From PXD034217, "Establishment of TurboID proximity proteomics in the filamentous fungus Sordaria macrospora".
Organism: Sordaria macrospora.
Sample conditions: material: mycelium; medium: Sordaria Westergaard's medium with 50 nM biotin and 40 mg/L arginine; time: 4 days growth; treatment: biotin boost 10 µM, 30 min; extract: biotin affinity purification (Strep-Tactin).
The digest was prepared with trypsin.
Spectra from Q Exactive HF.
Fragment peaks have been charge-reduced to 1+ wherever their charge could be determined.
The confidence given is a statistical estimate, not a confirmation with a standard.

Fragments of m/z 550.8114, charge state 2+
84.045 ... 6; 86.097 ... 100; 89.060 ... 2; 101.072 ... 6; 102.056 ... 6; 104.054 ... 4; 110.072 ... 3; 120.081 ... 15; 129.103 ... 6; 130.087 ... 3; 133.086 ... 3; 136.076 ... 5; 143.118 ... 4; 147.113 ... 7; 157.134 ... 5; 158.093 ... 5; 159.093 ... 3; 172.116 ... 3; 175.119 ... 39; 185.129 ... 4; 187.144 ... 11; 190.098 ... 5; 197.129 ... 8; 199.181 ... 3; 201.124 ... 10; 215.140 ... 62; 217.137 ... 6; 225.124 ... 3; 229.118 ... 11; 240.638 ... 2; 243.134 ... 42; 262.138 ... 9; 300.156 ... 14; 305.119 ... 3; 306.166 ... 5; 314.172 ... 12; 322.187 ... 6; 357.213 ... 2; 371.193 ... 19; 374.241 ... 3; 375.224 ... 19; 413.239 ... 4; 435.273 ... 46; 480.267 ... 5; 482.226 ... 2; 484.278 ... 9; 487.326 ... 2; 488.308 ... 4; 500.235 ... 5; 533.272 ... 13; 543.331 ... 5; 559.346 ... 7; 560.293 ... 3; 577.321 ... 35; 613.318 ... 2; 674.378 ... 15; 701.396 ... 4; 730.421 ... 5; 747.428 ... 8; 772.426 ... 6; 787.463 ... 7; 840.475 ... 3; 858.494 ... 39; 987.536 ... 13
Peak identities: 147.113 (y1 +K), 262.138 (y2 +D), 375.224 (y3 +L), 488.308 (y4 +I), 559.346 (y5 +A), 674.378 (y6 +D), 787.463 (y7 +I), 858.494 (y8 +A), 987.536 (y9 +E), 243.134 (b2 +IE), 314.172 (b3 +A), 613.318 (b6 +IDA), 129.103 (y1-H2O), 130.087 (y1-NH3), 357.213 (y3-H2O), 225.124 (b2-H2O), 215.140 (a2), 157.134 (AI-CO internal), 185.129 (AI internal), 201.124 (ID-CO internal), 229.118 (ID internal), 300.156 (AID internal), 371.193 (AIDA internal), 413.239 (IDAI internal), 84.045 (Imm-E-H2O), 86.097 (Imm-L/I), 102.056 (Imm-E)
Proposed peptide: IEAIDAILDK
Probability: 99%
Close rivals: none
Modified residues: none
Elemental formula: C49H85N11O17
Calculated monoisotopic mass: 1099.6125 Da
Precursor mass error: -3.9 ppm
Intensity explained: 59%
Cleavages seen: 9 of 9
Protein match: Elongation factor 1 alpha-like protein (SMACR_06156, A0A8S8ZEB7)
Protein positions: 507-516
Taxon: Sordaria macrospora
Neutral mass: 1099.608 Da